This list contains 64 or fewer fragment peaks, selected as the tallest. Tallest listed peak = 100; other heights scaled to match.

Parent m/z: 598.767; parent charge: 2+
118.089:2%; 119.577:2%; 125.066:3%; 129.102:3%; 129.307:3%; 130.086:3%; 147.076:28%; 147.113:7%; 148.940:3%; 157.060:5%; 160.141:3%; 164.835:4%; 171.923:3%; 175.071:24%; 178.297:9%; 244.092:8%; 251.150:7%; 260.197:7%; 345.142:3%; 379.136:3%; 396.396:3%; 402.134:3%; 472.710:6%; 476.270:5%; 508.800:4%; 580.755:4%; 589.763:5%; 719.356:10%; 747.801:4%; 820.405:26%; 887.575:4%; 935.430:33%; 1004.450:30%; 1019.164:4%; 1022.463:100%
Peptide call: SSSDTNESEIK (confident, 99%)
Formula: C46H77N13O24; Theoretical neutral mass: 1195.5204 Da; Matched intensity: 80%; Source protein: Ribonucleoside-diphosphate reductase subunit M2 B (RRM2B, Q7LG56); Precursor neutral mass: 1195.519 Da; Stretches of unproven order: N6-E7, S8-E9
Peaks accounted for: 129.102 is y(1)-18, 130.086 is y(1)-17, 147.076 is a(2), 147.113 is y(1), 157.060 is b(2)-18, 175.071 is b(2), 244.092 is b(3)-18, 260.197 is y(2), 345.142 is internal TNE, 476.270 is y(4), 589.763 is precursor-18^2+, 719.356 is y(6), 820.405 is y(7), 935.430 is y(8), 1004.450 is y(9)-18, 1022.463 is y(9)

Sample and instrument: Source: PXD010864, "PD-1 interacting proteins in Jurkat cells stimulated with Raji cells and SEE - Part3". Species of origin: Homo sapiens. Conditions of this sample: strain: Jurkat T cells with Raji B cells; material: cell lysate; extract: Strep-Tactin affinity purification of PD-1 complexes. Digested with trypsin. Which instrument? Orbitrap Fusion Lumos. These are deconvoluted peaks, so an ion of higher charge, the precursor included, can appear at its 1+ m/z.